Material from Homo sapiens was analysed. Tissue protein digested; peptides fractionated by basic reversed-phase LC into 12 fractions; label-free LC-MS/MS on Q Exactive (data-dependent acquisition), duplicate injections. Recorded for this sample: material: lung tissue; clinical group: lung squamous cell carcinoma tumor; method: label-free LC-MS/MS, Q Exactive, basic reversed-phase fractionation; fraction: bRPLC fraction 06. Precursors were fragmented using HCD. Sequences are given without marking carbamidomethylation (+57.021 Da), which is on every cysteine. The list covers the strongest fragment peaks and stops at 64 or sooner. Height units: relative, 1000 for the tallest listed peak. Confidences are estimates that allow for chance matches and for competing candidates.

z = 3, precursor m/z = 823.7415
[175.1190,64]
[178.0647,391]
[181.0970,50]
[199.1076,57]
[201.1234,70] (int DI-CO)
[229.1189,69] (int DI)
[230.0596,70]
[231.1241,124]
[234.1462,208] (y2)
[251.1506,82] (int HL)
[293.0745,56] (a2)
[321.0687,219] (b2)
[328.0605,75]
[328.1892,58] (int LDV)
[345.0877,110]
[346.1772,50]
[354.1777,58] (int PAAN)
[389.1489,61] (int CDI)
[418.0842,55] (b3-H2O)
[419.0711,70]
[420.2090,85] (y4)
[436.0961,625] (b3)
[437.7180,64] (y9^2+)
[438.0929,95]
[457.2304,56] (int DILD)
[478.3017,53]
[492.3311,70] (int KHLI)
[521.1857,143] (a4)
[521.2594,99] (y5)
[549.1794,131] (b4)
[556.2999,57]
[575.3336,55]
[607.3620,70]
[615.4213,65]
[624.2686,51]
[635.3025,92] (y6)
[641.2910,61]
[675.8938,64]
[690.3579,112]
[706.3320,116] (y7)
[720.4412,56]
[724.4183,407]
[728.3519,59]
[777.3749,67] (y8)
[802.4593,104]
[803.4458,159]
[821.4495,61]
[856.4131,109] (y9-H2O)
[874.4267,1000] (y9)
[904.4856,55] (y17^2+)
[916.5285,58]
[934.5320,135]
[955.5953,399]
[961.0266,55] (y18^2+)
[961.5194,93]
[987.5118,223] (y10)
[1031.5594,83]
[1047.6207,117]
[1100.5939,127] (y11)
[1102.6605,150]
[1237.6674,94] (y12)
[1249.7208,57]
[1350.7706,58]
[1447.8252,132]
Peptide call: CCDILDVLDKHLIPAANTGESK (99%)
Modified residues: only the fixed ones; Intensity explained: 52%; Cleavages seen: 14 of 21; Species: Homo sapiens; Order taken from the database: D6-K10, G19-E20, S21-K22